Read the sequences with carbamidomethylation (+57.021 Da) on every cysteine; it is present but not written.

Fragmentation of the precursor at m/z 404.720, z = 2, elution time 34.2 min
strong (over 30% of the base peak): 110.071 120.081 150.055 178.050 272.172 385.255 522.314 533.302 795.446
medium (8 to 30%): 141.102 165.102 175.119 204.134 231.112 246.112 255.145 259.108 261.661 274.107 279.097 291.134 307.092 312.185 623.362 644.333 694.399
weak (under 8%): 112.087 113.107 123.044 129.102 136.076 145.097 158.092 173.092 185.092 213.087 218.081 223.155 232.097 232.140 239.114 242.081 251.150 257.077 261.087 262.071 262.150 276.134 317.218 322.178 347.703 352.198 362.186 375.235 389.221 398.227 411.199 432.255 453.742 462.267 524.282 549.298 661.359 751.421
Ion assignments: y1 = 175.119 | y2 = 232.140 | y4 = 432.255 | y5 = 533.302 | y6 = 661.359 | b2 = 276.134 | y1-NH3 = 158.092 | y6-NH3 = 644.333 | y6-H2O 2+ = 322.178 | b2-NH3 = 259.108 | immonium R-NH3 = 112.087 | immonium F = 120.081
Interpretation: FQTSIGR
Posterior probability: 0.98
Alternatives: n/a
Backbone bonds with an ion: 5 of 6; Measured neutral mass: 807.425 Da; Stretches of unproven order: S4-I5

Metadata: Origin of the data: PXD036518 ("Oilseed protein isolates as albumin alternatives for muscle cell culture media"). Sample details: organism: Brassica napus; material: rapeseed protein isolate; extract: alkaline extraction, acid precipitation, soluble at pH 7.2, ultrafiltration 3 kDa. Digestion of the proteins employed trypsin. Run on Orbitrap Exploris 480, fragmented with HCD.